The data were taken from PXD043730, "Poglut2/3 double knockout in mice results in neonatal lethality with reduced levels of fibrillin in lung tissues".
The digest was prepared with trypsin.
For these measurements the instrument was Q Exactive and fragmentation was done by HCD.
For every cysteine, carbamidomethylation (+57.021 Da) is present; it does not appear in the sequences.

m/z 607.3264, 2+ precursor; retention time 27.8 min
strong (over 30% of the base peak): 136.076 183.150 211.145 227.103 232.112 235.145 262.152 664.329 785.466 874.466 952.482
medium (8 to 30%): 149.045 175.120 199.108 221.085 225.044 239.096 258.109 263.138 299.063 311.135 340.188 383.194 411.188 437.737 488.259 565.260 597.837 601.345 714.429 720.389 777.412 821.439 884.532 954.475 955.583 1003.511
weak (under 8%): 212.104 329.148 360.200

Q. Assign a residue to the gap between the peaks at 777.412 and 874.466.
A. Gap 97.054: proline (P), residue mass 97.053.

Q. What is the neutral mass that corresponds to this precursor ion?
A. 1212.638 Da [(m/z − 1.00728) × 2].

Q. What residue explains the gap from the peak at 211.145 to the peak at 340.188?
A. Gap of 129.043 observed, consistent with residue mass 129.043 for glutamate (E).

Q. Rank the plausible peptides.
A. LPEPIVSTDSR
P(correct): 99%
Could also be: n/a

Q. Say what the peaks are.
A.
175.120: y1+
262.152: y2+
565.260: y5+
664.329: y6+
777.412: y7+
874.466: y8+
437.737: y8++
1003.511: y9+
211.145: b2+
340.188: b3+
183.150: a2+
199.108: int PE-CO
227.103: int PE